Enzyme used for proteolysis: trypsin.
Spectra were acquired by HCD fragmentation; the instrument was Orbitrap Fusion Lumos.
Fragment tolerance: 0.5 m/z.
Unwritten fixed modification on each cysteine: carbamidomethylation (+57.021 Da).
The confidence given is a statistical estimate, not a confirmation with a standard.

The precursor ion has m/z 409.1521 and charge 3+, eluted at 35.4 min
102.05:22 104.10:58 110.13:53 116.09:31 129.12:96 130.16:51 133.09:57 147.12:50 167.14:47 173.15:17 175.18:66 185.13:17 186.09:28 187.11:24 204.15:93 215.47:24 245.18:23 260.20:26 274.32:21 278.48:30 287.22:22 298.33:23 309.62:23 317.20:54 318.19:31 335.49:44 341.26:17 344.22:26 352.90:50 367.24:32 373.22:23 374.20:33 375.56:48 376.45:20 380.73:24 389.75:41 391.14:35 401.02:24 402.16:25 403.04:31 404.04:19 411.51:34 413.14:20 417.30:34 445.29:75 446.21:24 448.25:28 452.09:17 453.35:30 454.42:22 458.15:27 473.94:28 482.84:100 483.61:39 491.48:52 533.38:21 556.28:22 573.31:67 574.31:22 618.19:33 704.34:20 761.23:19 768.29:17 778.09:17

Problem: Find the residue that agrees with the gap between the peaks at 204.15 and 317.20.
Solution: The two peaks differ by 113.05; this matches leucine or isoleucine (L/I), residue mass 113.08.

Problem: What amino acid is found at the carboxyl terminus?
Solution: Lysine (K)

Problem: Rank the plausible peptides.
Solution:
1) CCHCCMLGK	confident, 99%

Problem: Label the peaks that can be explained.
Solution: immonium M at 104.10; immonium H at 110.13; y1-H2O at 129.12; a1 at 133.09; y1 at 147.12; y2-H2O at 186.09; y2 at 204.15; b4^2 at 309.62; y3 at 317.20; b5-H2O^2 at 380.73; b5^2 at 389.75; y4 at 448.25; y7^2 at 453.35; b3 at 458.15; y8^2 at 533.38; b4 at 618.19; y6 at 768.29; b5 at 778.09

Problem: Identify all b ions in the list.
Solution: b3, b4 and b5.